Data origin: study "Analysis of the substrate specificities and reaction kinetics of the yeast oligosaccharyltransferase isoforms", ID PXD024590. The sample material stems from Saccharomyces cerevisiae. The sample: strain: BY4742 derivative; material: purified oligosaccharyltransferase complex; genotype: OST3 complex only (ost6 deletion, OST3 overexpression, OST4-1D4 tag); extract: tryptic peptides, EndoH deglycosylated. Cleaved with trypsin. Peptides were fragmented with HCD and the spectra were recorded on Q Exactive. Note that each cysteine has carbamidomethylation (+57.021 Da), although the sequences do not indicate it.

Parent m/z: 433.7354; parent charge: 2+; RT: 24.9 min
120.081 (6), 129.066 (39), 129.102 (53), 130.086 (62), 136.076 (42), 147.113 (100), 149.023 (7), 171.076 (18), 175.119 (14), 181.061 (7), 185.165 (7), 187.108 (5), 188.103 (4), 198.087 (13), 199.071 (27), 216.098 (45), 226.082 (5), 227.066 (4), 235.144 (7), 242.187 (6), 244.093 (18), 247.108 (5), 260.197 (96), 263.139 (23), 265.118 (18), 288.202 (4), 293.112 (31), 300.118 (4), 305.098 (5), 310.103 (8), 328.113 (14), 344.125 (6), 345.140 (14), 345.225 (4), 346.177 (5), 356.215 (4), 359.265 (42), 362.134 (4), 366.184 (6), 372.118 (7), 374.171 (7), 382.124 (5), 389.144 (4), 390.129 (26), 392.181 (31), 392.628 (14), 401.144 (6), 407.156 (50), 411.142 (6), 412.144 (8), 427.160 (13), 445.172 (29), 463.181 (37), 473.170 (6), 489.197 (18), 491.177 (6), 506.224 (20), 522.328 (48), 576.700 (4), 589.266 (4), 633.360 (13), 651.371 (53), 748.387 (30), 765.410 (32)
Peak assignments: {"147.113": "y1", "260.197": "y2", "359.265": "y3", "522.328": "y4", "651.371": "y5", "765.410": "y6", "216.098": "b2", "345.140": "b3", "129.102": "y1-H2O", "130.086": "y1-NH3", "242.187": "y2-H2O", "633.360": "y5-H2O", "748.387": "y6-NH3", "198.087": "b2-H2O", "199.071": "b2-NH3", "328.113": "b3-NH3", "491.177": "b4-NH3", "589.266": "b5-H2O", "188.103": "a2", "226.082": "internal-NE-H2O", "235.144": "internal-YV-CO", "244.093": "internal-NE", "263.139": "internal-YV", "265.118": "internal-EY-CO", "293.112": "internal-EY", "374.171": "internal-EYV-H2O", "389.144": "internal-NEY-H2O", "392.181": "internal-EYV", "407.156": "internal-NEY", "506.224": "internal-NEYV", "136.076": "immonium Y"}
Proposed peptides:
1. TNEYVIK (99%)
Mods: none
Formula: C39H63N9O13
Calculated mass: 865.4545 Da
Share of listed intensity explained: 73%
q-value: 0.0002
Precursor neutral mass: 865.456 Da